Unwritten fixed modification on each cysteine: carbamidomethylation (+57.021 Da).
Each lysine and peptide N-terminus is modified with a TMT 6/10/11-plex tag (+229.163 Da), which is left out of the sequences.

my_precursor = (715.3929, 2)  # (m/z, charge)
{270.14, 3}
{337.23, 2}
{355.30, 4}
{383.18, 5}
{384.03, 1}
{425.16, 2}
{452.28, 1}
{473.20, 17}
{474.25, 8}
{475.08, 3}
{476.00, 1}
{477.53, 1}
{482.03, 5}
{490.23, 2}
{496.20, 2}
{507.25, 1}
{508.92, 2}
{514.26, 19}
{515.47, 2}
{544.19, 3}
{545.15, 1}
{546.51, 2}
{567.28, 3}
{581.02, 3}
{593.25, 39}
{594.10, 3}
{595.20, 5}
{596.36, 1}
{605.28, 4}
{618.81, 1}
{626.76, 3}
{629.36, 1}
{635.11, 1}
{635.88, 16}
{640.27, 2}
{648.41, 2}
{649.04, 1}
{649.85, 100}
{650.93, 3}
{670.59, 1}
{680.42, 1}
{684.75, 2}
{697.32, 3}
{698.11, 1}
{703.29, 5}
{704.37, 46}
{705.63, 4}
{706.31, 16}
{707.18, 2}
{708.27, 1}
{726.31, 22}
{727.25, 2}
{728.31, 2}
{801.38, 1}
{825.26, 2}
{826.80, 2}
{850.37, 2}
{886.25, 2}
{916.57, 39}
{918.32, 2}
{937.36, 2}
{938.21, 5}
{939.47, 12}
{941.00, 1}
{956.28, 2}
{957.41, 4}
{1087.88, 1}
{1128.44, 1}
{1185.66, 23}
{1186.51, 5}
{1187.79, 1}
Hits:
1) LFDVPDPDGLL: near certain, 99%
PTMs: only the fixed ones; Formula: C64[13C]4H105N12[15N]O20; Calculated mass: 1428.7703 Da; Matched intensity: 40%; Bonds covered: 4 of 10; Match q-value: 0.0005; Taxon: Paratrimastix pyriformis; Cleavage: one end was not made by the enzyme
Fragment assignments: 514.26 = y5, 726.31 = y7, 825.26 = y8, 605.28 = b3, 704.37 = b4, 916.57 = b6, 1185.66 = b9, 496.20 = y5-H2O, 473.20 = b2-NH3, 706.31 = p-H2O^2+, 727.25 = y7 isotope, 1186.51 = b9 isotope

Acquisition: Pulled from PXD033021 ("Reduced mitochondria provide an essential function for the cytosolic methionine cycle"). Origin (species): Paratrimastix pyriformis. Sample details: material: cells; tmt channels: differential centrifugation subcellular fractions (LOPIT). The protease used was trypsin. Measured on Orbitrap Fusion (CID). Fragments were measured at unit resolution, so match them within 0.5 m/z.